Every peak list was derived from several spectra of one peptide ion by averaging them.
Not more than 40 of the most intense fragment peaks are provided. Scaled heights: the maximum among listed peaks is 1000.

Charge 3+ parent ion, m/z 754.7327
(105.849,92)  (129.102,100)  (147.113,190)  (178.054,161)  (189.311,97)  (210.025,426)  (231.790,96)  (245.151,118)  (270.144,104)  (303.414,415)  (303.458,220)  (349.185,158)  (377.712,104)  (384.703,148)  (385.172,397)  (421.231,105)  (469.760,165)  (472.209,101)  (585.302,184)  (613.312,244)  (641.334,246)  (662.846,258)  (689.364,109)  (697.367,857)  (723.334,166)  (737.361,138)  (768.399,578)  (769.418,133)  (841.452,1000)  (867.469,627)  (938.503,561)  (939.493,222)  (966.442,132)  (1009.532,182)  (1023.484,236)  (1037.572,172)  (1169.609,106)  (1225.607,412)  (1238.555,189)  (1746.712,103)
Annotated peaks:
mz,ion
147.113,y1
697.367,y7
349.185,y7(2+)
768.399,y8
384.703,y8(2+)
867.469,y9
1037.572,y11
641.334,b5
377.712,b6(2+)
841.452,b7
421.231,b7(2+)
938.503,b8
469.760,b8(2+)
1009.532,b9
1225.607,b11
613.312,b11(2+)
662.846,b12(2+)
129.102,y1-H2O
689.364,b13-H2O(2+)
270.144,internal PAT
385.172,internal PATD
939.493,b8 isotope
Top hit: RLENQLSPATDVAVAPHSSAAK
Estimated confidence: very high
Other possibilities: none
Elemental formula: C96H160N30O33 | Calculated mass: 2261.1764 Da | Matched intensity: 69% | Order not fixed by the main ion series: R1-Q5, T10-D11, P16-A21

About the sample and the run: Sample organism: Escherichia coli. Fragmentation: HCD.